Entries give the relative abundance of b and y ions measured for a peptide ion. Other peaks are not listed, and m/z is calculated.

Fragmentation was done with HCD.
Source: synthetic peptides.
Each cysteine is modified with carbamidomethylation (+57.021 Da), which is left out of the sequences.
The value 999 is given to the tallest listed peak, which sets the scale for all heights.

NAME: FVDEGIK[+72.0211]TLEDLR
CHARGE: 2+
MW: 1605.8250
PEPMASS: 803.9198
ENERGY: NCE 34
# MZ | abundance | label
175.12 | 999 | y1
247.14 | 83 | b2
288.20 | 517 | y2
362.17 | 142 | b3
403.23 | 80 | y3
532.27 | 65 | y4
645.36 | 97 | y5
661.32 | 85 | b6
746.40 | 211 | y6
946.52 | 305 | y7
962.48 | 63 | b8
1059.60 | 74 | y8
1245.67 | 157 | y10
1319.64 | 68 | b11
1360.70 | 291 | y11

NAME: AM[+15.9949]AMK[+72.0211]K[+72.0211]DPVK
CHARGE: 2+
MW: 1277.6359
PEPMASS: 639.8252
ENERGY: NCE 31
# MZ | abundance | label
147.11 | 368 | y1
219.08 | 881 | b2
246.18 | 41 | y2
290.12 | 580 | b3
311.14 | 7 | b5++
343.23 | 751 | y3
411.20 | 17 | b6++
421.16 | 98 | b4
429.75 | 23 | y6++
458.26 | 206 | y4
495.27 | 118 | y7++
530.79 | 11 | y8++
604.31 | 86 | y9++
658.38 | 321 | y5
821.39 | 30 | b6
858.49 | 510 | y6
936.42 | 21 | b7
989.53 | 516 | y7
1060.57 | 999 | y8
1132.54 | 11 | b9
1207.61 | 5 | y9

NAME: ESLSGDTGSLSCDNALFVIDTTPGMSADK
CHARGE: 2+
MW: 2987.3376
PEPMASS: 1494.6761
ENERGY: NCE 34
# MZ | abundance | label
420.21 | 138 | y4
551.25 | 56 | y5
608.27 | 55 | y6
705.32 | 999 | y7
806.37 | 124 | y8
907.42 | 165 | y9
1022.45 | 246 | y10
1135.53 | 160 | y11
1234.60 | 128 | y12
1381.67 | 96 | y13
1494.75 | 95 | y14

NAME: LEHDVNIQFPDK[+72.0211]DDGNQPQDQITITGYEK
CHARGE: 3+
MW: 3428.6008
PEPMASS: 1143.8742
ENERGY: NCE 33
# MZ | abundance | label
147.11 | 252 | y1
276.16 | 192 | y2
495.22 | 274 | b4
496.24 | 238 | y4
594.29 | 404 | b5
597.29 | 894 | y5
708.33 | 496 | b6
710.37 | 203 | y6
811.42 | 695 | y7
821.42 | 592 | b7
924.50 | 215 | y8
949.47 | 671 | b8
1052.56 | 204 | y9
1096.54 | 519 | b9
1167.59 | 448 | y10
1392.70 | 999 | y12

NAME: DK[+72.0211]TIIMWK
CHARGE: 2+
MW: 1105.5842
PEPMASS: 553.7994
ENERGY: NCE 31
# MZ | abundance | label
147.11 | 447 | y1
316.15 | 691 | b2
333.19 | 847 | y2
345.70 | 3 | y5++
396.23 | 5 | y6++
417.20 | 389 | b3
464.23 | 597 | y3
496.29 | 49 | y7++
530.28 | 59 | b4
577.32 | 431 | y4
643.37 | 33 | b5
690.40 | 361 | y5
774.41 | 37 | b6
791.45 | 999 | y6
960.49 | 7 | b7
991.56 | 11 | y7

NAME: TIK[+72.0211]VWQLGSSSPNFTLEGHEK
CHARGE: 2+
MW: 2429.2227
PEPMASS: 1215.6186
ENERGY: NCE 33
# MZ | abundance | label
215.14 | 83 | b2
276.16 | 46 | y2
413.21 | 96 | y3
415.26 | 999 | b3
470.24 | 348 | y4
514.32 | 297 | b4
599.28 | 157 | y5
700.40 | 90 | b5
712.36 | 134 | y6
813.41 | 189 | y7
941.55 | 66 | b7
960.48 | 92 | y8
1171.57 | 437 | y10
1258.61 | 115 | y11
1345.64 | 113 | y12
1432.67 | 111 | y13
1489.69 | 660 | y14
1602.78 | 230 | y15
1730.83 | 68 | y16
1916.91 | 162 | y17

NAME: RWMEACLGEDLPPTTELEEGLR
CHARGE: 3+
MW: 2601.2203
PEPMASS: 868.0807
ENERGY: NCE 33
# MZ | abundance | label
175.12 | 65 | y1
288.20 | 12 | y2
337.66 | 8 | b5++
343.19 | 6 | b2
345.22 | 64 | y3
417.67 | 13 | b6++
474.21 | 22 | b7++
474.23 | 22 | b3
474.27 | 54 | y4
502.73 | 22 | b8++
572.80 | 163 | y10++
603.27 | 59 | b4
603.31 | 36 | y5
621.32 | 945 | y11++
674.31 | 77 | b5
716.39 | 93 | y6
834.34 | 183 | b6
845.44 | 64 | y7
946.48 | 121 | y8
947.42 | 114 | b7
1004.44 | 66 | b8
1047.53 | 122 | y9
1133.49 | 38 | b9
1144.58 | 443 | y10
1241.64 | 726 | y11
1248.51 | 999 | b10
1354.72 | 22 | y12
1361.60 | 309 | b11
1469.75 | 17 | y13

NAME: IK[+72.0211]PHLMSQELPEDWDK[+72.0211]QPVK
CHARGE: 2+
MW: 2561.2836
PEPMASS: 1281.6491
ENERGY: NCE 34
# MZ | abundance | label
147.11 | 290 | y1
314.21 | 341 | b2
343.23 | 999 | y3
548.32 | 285 | b4
661.40 | 278 | b5
671.41 | 437 | y5
786.44 | 160 | y6
946.45 | 139 | b15++
972.51 | 227 | y7
1136.58 | 136 | b9
1249.66 | 235 | b10
1313.64 | 719 | y10
1426.72 | 212 | y11
1901.89 | 145 | y15

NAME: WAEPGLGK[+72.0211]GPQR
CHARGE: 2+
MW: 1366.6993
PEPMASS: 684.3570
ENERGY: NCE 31
# MZ | abundance | label
175.12 | 102 | y1
258.12 | 537 | b2
303.18 | 13 | y2
357.70 | 12 | y6++
387.17 | 208 | b3
400.23 | 59 | y3
414.24 | 17 | y7++
442.75 | 12 | y8++
456.23 | 12 | b8++
457.25 | 253 | y4
491.28 | 767 | y9++
533.27 | 1 | b10++
541.24 | 13 | b5
555.80 | 14 | y10++
591.32 | 7 | y11++
654.32 | 35 | b6
657.37 | 78 | y5
711.35 | 8 | b7
714.39 | 334 | y6
827.47 | 59 | y7
884.49 | 132 | y8
911.46 | 10 | b8
968.48 | 3 | b9
981.55 | 999 | y9
1110.59 | 147 | y10
1181.63 | 73 | y11